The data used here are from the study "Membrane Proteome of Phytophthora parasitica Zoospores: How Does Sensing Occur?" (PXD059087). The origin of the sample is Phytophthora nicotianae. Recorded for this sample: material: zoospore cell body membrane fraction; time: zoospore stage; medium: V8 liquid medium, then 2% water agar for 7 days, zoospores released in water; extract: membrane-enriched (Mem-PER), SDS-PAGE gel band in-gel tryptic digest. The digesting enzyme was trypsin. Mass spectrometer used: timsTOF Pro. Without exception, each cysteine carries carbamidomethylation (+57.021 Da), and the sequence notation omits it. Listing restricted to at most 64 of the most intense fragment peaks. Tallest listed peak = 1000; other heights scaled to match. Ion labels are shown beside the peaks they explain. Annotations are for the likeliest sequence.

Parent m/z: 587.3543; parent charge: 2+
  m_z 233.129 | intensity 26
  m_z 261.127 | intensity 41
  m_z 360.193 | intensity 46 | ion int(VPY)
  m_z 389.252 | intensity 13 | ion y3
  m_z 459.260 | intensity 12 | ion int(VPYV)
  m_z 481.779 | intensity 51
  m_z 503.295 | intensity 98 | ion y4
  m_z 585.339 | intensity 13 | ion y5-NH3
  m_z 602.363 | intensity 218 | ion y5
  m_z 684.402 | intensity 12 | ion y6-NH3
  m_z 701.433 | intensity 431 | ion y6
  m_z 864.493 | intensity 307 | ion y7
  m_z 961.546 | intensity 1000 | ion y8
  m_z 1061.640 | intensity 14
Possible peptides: {"LVPYVVNTLR": "99%"}
Chemical formula: C55H92N14O14
Monoisotopic mass: 1172.6917 Da
Bonds covered: 6 of 9
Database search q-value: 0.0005
Observed mass: 1172.694 Da